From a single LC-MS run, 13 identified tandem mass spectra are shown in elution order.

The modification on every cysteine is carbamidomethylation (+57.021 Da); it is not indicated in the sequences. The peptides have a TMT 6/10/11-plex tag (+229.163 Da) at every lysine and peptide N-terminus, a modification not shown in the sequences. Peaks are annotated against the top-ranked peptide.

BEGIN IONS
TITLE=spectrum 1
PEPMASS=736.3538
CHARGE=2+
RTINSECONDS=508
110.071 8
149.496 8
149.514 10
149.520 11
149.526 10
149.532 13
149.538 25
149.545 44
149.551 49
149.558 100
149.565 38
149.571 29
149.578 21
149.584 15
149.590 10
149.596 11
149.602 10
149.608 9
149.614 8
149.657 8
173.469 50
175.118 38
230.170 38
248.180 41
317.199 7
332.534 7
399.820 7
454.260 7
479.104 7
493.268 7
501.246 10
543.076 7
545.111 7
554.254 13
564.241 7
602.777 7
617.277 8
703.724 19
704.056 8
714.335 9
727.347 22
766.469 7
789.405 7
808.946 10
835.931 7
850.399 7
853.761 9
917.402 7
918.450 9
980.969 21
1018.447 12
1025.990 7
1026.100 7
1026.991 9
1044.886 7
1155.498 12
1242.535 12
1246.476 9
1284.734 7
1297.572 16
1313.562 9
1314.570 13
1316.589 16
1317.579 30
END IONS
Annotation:
110.07 → imm. H
175.12 → y1
230.17 → whole tag
317.20 → b1
454.26 → b2
501.25 → b7-H2O++
554.25 → y4
727.35 → precursor-H2O++
789.41 → b5
917.40 → y7
918.45 → b6
1018.45 → y8
1155.50 → y9
1297.57 → b9
Best match: SHTYAETYDR
ID confidence: confident, 99%
Chemical formula: C61[13C]4H95N16[15N]O22
Theoretical neutral mass: 1470.6942 Da

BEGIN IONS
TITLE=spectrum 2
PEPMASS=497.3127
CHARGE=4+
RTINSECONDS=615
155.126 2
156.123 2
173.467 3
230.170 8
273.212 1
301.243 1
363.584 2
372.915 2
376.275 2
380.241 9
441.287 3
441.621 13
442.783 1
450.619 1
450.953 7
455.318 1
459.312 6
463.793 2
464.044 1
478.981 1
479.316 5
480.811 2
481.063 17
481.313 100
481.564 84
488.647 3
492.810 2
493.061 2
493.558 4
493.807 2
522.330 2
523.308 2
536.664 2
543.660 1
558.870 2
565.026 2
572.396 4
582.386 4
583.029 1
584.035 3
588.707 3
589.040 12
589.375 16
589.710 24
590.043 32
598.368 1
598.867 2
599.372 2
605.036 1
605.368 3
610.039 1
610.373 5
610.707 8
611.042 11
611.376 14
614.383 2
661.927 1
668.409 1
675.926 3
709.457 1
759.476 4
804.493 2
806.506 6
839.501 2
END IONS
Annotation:
230.17 → whole tag
372.92 → b4+++
376.28 → y1
380.24 → b3++
450.95 → b6+++
459.31 → y2-CH4SO
481.31 → precursor-CH4SO++++
481.56 → precursor-CH4SO++++ 13C
488.65 → b7+++
492.81 → precursor-H2O++++
493.06 → precursor-NH3++++
523.31 → y2
558.87 → b4++
572.40 → y3-CH4SO
582.39 → y6-CH4SO++
614.38 → y6++
675.93 → b6++
709.46 → y4-CH4SO
759.48 → b3
806.51 → y5-CH4SO
Best match: KGDKPHLM(ox)K
ID confidence: probable, 90%
Chemical formula: C78[13C]16H160N18[15N]4O21S
Theoretical neutral mass: 1985.2267 Da

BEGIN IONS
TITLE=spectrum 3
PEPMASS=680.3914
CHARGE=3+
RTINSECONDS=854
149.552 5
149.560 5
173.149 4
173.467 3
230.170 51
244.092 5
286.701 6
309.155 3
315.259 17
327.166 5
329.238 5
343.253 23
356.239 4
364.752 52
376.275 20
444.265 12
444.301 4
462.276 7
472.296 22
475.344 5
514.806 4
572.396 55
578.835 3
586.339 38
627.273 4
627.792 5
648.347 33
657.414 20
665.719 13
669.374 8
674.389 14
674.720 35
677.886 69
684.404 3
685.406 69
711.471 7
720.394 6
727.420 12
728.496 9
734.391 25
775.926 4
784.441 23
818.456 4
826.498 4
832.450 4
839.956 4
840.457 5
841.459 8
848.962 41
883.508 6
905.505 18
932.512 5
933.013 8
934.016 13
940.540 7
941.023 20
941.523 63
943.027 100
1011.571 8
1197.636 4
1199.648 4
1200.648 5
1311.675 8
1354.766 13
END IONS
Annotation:
230.17 → whole tag
244.09 → internal-EN
286.70 → y3++
309.16 → internal-PTQ-H2O
315.26 → a1
327.17 → internal-PTQ
343.25 → b1
356.24 → y4-NH3++
364.75 → y4++
376.28 → y1
444.30 → a2
472.30 → b2
475.34 → y2
514.81 → y7++
572.40 → y3
578.84 → y8++
586.34 → b3
627.27 → internal-PTQAND
657.41 → a4
669.37 → y10-NH3++
674.39 → precursor-H2O+++
674.72 → precursor-NH3+++
677.89 → y10++
685.41 → b4
711.47 → y4-NH3
727.42 → y11++
728.50 → y4
734.39 → b11++
775.93 → y12-NH3++
784.44 → y12++
826.50 → y5-NH3
832.45 → b13++
839.96 → y13-H2O++
840.46 → y13-H2O++ 13C
848.96 → y13++
883.51 → b6
940.54 → y6-NH3
1011.57 → b7
1311.68 → b10
1354.77 → y10
Best match: IENVPTQANDRPVK
ID confidence: confident, 99%
Chemical formula: C83[13C]8H153N23[15N]2O27
Theoretical neutral mass: 2038.1577 Da

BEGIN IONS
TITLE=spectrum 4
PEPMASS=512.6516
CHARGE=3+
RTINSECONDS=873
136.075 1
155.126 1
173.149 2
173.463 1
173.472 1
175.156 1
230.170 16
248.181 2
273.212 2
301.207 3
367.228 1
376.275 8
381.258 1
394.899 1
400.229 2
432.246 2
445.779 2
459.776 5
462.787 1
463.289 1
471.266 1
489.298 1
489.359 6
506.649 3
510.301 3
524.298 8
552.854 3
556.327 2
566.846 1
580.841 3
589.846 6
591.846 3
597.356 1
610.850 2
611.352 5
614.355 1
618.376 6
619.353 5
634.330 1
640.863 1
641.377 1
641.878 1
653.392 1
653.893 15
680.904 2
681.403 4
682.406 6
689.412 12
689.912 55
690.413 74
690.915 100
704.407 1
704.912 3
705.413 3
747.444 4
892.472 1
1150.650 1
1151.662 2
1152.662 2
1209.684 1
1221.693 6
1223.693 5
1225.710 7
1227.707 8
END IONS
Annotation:
230.17 → whole tag
273.21 → a1
301.21 → b1
376.28 → y1
432.25 → b2
459.78 → b4++
489.36 → y2
506.65 → precursor-H2O+++
524.30 → b5++
552.85 → y5++
580.84 → b6++
618.38 → y6++
747.44 → y4
Best match: AMKEELK
ID confidence: probable, 90%
Chemical formula: C60[13C]12H125N12[15N]3O18S
Theoretical neutral mass: 1534.9361 Da

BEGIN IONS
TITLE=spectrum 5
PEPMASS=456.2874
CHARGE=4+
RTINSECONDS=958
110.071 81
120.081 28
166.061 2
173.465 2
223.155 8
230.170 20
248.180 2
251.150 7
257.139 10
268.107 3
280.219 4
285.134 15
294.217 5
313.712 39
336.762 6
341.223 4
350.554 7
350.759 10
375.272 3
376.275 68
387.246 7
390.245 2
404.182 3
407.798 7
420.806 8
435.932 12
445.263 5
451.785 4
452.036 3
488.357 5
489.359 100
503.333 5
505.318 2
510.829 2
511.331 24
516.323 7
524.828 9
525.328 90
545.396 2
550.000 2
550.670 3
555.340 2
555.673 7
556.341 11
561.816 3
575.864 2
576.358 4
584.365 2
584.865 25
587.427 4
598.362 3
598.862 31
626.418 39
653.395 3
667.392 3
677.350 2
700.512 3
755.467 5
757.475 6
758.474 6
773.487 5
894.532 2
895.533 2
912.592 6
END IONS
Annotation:
110.07 → imm. H
120.08 → imm. F
223.16 → internal-HL-CO
230.17 → whole tag
251.15 → internal-HL
257.14 → internal-HF-CO
285.13 → internal-HF
294.22 → b1++
313.71 → y3++
350.55 → b5+++
350.76 → b2++
376.28 → y1
387.25 → y4++
445.26 → b7+++
451.79 → precursor-H2O++++
452.04 → precursor-NH3++++
489.36 → y2
516.32 → b5-H2O++
525.33 → b5++
561.82 → y7++
587.43 → b1
598.86 → b6++
626.42 → y3
667.39 → b7++
700.51 → b2
773.49 → y4
912.59 → b4
Best match: KLPDHFHLK
ID confidence: confident, 99%
Chemical formula: C78[13C]12H143N18[15N]3O18
Theoretical neutral mass: 1821.1234 Da

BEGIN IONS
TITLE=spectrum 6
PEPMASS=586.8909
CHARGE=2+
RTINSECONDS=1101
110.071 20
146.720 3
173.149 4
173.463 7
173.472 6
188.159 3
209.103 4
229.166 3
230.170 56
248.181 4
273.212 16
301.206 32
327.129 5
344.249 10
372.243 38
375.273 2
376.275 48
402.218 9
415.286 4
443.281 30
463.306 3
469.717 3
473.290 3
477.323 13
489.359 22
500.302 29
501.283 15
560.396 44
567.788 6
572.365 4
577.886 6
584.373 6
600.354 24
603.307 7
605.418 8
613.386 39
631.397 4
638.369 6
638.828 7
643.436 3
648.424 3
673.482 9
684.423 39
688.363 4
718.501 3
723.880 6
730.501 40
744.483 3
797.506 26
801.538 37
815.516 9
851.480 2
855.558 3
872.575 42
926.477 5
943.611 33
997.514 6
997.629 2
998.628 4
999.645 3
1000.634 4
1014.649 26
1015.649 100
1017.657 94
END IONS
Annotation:
230.17 → whole tag
273.21 → a1
301.21 → b1
344.25 → a2
372.24 → b2
376.28 → y1
415.29 → a3
443.28 → b3
489.36 → y2
500.30 → b4
560.40 → y3
577.89 → precursor-H2O++
613.39 → b5
673.48 → y4
684.42 → b6
730.50 → y5
797.51 → b7
801.54 → y6
872.58 → y7
Best match: AAAGIALK
ID confidence: confident, 99%
Chemical formula: C48[13C]8H99N11[15N]2O13
Theoretical neutral mass: 1171.7694 Da

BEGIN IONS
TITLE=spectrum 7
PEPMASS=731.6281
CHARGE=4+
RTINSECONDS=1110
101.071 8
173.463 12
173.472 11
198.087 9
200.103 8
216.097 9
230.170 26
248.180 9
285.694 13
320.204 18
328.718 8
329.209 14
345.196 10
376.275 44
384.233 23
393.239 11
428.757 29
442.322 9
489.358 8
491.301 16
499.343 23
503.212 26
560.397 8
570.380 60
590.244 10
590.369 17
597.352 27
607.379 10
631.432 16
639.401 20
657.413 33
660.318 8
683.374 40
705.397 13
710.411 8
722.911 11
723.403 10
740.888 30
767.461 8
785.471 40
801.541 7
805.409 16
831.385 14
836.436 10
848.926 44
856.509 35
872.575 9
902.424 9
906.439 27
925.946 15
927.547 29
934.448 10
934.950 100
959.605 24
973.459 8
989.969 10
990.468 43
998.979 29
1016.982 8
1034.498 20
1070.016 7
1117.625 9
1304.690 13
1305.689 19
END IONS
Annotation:
101.07 → imm. Q
198.09 → internal-SQ-H2O
200.10 → internal-QA
216.10 → internal-SQ
230.17 → whole tag
376.28 → y1
442.32 → b2
491.30 → y2
499.34 → b3
570.38 → b4
590.37 → y3
597.35 → y6++
639.40 → b5-H2O
657.41 → b5
683.37 → y8++
705.40 → y4
740.89 → y9++
767.46 → b6-H2O
785.47 → b6
805.41 → y10++
836.44 → y5
848.93 → y11++
856.51 → b7
906.44 → y12++
925.95 → y13-H2O++
927.55 → b8
934.95 → y13++
989.97 → y14-H2O++
990.47 → y14-NH3++
998.98 → y14++
1034.50 → y15++
1070.02 → y16++
Best match: LVGASQAAQGDSEDGDKMDVDK
ID confidence: confident, 99%
Chemical formula: C113[13C]12H206N29[15N]3O45S
Theoretical neutral mass: 2922.4849 Da

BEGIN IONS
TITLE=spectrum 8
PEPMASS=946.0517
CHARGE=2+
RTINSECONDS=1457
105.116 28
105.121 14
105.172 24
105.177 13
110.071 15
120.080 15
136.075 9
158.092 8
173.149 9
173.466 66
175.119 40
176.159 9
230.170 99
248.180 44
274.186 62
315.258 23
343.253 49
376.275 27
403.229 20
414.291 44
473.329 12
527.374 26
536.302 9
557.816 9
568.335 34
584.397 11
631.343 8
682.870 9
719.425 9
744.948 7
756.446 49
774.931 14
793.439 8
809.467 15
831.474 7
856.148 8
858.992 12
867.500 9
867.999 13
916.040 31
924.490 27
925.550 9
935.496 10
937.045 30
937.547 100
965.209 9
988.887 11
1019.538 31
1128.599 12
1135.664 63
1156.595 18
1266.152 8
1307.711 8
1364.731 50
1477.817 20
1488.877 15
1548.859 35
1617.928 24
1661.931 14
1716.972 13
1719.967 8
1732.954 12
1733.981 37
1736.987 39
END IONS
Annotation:
120.08 → imm. F
158.09 → y1-NH3
175.12 → y1
230.17 → whole tag
274.19 → y2
315.26 → a1
343.25 → b1
403.23 → y3
414.29 → b2
527.37 → b3
568.34 → y7++
584.40 → b4
631.34 → y5
682.87 → y10++
719.43 → internal-DKFV
744.95 → b10++
756.45 → b6
774.93 → y12++
809.47 → b11++
858.99 → b12++
937.05 → precursor-H2O++
937.55 → precursor-NH3++
1135.66 → y7
1307.71 → y9
1364.73 → y10
1477.82 → y11
1488.88 → b10
1548.86 → y12
1617.93 → b11
Best match: LALGGDKFVEEVR
ID confidence: confident, 99%
Chemical formula: C80[13C]8H145N19[15N]2O24
Theoretical neutral mass: 1890.0980 Da

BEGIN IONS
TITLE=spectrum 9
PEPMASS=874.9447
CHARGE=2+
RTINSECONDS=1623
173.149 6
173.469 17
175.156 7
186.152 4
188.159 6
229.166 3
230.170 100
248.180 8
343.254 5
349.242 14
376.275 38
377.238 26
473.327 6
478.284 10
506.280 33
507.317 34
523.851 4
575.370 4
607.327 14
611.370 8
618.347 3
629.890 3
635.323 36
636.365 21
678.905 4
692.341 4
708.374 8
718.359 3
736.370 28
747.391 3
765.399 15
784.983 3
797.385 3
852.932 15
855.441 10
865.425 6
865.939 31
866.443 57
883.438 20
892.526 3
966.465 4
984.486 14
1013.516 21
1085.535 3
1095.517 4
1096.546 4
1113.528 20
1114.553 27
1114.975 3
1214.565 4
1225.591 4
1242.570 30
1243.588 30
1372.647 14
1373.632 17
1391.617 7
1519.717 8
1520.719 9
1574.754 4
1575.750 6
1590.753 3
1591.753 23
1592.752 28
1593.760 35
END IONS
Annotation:
230.17 → whole tag
349.24 → a1
376.28 → y1
377.24 → b1
478.28 → a2
506.28 → b2
507.32 → y2
607.33 → a3
618.35 → y3-H2O
635.32 → b3
708.37 → a4
718.36 → b4-H2O
736.37 → b4
747.39 → y4-H2O
765.40 → y4
855.44 → a5
865.43 → b5-H2O
865.94 → precursor-H2O++
866.44 → y5
883.44 → b5
984.49 → b6
1013.52 → y6
1085.54 → a7
1095.52 → b7-H2O
1096.55 → y7-H2O
1113.53 → b7
1114.55 → y7
1225.59 → y8-H2O
1242.57 → b8
1372.65 → y9
Best match: FEETFTEEMK
ID confidence: confident, 99%
Chemical formula: C73[13C]8H123N13[15N]2O25S
Theoretical neutral mass: 1747.8744 Da

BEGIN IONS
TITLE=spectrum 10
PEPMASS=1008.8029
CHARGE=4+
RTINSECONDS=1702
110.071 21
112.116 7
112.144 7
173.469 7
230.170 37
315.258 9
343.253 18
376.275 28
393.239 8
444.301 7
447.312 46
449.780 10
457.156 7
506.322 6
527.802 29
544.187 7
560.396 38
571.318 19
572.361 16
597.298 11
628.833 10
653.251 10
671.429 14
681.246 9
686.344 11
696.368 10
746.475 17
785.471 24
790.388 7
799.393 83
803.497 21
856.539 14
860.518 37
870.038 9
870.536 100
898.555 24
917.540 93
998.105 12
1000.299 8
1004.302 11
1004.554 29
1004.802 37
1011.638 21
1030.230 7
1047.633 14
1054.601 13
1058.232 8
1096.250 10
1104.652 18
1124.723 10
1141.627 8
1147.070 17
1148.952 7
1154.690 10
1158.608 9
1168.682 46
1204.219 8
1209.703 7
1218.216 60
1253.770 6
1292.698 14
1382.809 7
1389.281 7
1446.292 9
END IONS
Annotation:
110.07 → imm. H
230.17 → whole tag
315.26 → a1
343.25 → b1
376.28 → y1
444.30 → b2
447.31 → y2
457.16 → internal-PEDD
527.80 → y8++
544.19 → internal-PEDDS
560.40 → y3
571.32 → y9++
572.36 → b3
597.30 → internal-PGTVNQ
628.83 → y10++
671.43 → b4
681.25 → internal-PEDDSH
686.34 → y11++
746.48 → y4
785.47 → b5
790.39 → y13-H2O++
799.39 → y13++
803.50 → y5
860.52 → y6
870.54 → b11++
898.56 → b6
917.54 → y7
998.11 → b14++
1004.30 → precursor-H2O++++
1004.55 → precursor-NH3++++
1004.80 → precursor-NH3++++ 13C
1011.64 → b7
1047.63 → b15++
1054.60 → y8
1058.23 → b25+++
1096.25 → b27+++
1104.65 → b16++
1124.72 → b8
1141.63 → y9
1147.07 → y20++
1168.68 → b17++
1209.70 → b18-NH3++
1218.22 → b18++
1253.77 → b9
1382.81 → b10
1446.29 → b22++
Best match: ITQVNLLLEEKPGTVNQVPEDDSHGGGWIAK
ID confidence: confident, 99%
Chemical formula: C171[13C]12H294N43[15N]3O55
Theoretical neutral mass: 4031.1936 Da

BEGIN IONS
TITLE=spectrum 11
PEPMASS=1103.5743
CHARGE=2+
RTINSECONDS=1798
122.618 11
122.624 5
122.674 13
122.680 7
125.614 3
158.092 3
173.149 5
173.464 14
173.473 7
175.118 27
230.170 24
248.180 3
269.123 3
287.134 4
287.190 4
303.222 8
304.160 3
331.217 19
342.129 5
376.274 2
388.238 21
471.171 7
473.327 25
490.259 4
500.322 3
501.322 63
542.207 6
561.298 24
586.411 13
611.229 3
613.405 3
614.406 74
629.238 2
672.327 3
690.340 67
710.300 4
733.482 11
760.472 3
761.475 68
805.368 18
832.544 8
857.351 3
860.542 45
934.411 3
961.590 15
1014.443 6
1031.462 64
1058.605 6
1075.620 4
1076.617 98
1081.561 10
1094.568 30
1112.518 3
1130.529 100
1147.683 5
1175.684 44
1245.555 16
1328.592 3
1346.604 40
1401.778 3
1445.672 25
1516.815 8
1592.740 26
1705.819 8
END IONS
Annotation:
158.09 → y1-NH3
175.12 → y1
230.17 → whole tag
287.13 → y2-NH3
303.22 → a1
304.16 → y2
331.22 → b1
342.13 → internal-PED
388.24 → b2
471.17 → internal-PEDE
473.33 → a3
490.26 → y4
501.32 → b3
542.21 → internal-PEDEA
561.30 → y5
586.41 → a4
614.41 → b4
629.24 → internal-PEDEAS
672.33 → y6-H2O
690.34 → y6
733.48 → a5
761.48 → b5
805.37 → y7
832.54 → a6
860.54 → b6
934.41 → y8
961.59 → b7
1014.44 → y9-NH3
1031.46 → y9
1058.61 → b8-H2O
1076.62 → b8
1094.57 → precursor-H2O++
1112.52 → y10-H2O
1130.53 → y10
1147.68 → a9
1175.68 → b9
1245.56 → y11
1328.59 → y12-H2O
1346.60 → y12
1401.78 → b11
1445.67 → y13
1516.82 → b12
1592.74 → y14
1705.82 → y15
Best match: TGLLFVTDVPEDEASVER
ID confidence: confident, 99%
Chemical formula: C94[13C]4H157N22[15N]O34
Theoretical neutral mass: 2205.1368 Da

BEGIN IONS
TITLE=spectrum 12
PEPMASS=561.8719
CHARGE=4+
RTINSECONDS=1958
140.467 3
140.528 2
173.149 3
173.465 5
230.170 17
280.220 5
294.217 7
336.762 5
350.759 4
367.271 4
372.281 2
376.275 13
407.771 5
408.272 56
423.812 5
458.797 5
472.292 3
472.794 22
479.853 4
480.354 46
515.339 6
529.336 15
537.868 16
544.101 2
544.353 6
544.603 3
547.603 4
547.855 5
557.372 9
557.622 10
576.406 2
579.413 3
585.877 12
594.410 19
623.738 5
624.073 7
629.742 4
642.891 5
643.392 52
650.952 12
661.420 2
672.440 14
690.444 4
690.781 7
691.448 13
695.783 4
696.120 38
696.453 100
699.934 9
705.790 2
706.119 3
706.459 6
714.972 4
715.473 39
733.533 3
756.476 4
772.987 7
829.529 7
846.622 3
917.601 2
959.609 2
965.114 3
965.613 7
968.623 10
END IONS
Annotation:
230.17 → whole tag
294.22 → b1++
350.76 → b2++
367.27 → y2++
376.28 → y1
408.27 → b3++
423.81 → y3++
472.79 → b4++
480.35 → y4++
529.34 → b5++
537.87 → y5++
557.37 → precursor-H2O++++
557.62 → precursor-NH3++++
585.88 → b6++
594.41 → y6++
623.74 → b10+++
624.07 → b10+++ 13C
643.39 → b7++
650.95 → y7++
699.93 → b8++
715.47 → y8++
733.53 → y2
756.48 → b9++
772.99 → y9++
829.53 → y10++
846.62 → y3
Best match: KLDEILDILKK
ID confidence: confident, 99%
Chemical formula: C93[13C]16H190N18[15N]4O26
Theoretical neutral mass: 2243.4640 Da

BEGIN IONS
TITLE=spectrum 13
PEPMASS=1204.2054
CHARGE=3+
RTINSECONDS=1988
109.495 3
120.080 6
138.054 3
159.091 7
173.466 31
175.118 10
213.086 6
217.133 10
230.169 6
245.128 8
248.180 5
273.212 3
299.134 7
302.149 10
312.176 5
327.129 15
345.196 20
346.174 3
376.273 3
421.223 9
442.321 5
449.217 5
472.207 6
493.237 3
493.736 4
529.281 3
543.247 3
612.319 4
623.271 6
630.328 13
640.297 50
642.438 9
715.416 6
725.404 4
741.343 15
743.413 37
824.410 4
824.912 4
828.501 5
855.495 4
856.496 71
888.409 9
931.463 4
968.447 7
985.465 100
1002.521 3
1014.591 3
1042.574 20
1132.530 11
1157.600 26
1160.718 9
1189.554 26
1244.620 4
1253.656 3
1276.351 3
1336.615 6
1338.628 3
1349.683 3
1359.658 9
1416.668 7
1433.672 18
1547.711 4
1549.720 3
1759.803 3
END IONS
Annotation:
120.08 → imm. F
159.09 → imm. W
175.12 → y1
213.09 → internal-PD
217.13 → internal-PF-CO
230.17 → whole tag
245.13 → internal-PF
302.15 → internal-PFG
312.18 → y2
327.13 → internal-PDN
345.20 → b1
346.17 → internal-PFT
449.22 → internal-PFGF
472.21 → y3
493.24 → y8++
493.74 → y8++ 13C
529.28 → b3
543.25 → y4
612.32 → b4-H2O
623.27 → y5-NH3
630.33 → b4
640.30 → y5
715.42 → a5
725.40 → b5-H2O
741.34 → y6
743.41 → b5
828.50 → a6
856.50 → b6
888.41 → y7
968.45 → y8-NH3
985.47 → y8
1042.57 → b7
1132.53 → y9
1157.60 → b8
1189.55 → y10
1336.62 → y11
1359.66 → b10
1416.67 → b11
1433.67 → y12
1547.71 → y13
1759.80 → y15
Best match: DPSTLIWDSDGCTSSPDNPFGFPFTPACHR
ID confidence: confident, 99%
Chemical formula: C156[13C]4H229N40[15N]O51S2
Theoretical neutral mass: 3609.6132 Da

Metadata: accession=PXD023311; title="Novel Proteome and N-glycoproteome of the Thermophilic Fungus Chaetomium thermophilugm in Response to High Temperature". Organism of origin: Thermochaetoides thermophila. Sample details: strain: CGMCC 3.17990; material: mycelium; medium: CCM medium; time: 3 days growth; temperature: 30, 50 and 55 °C mixed in one TMT set; fraction: 4. The protease here was trypsin. Tandem mass spectra were obtained on Q Exactive Plus by means of HCD fragmentation.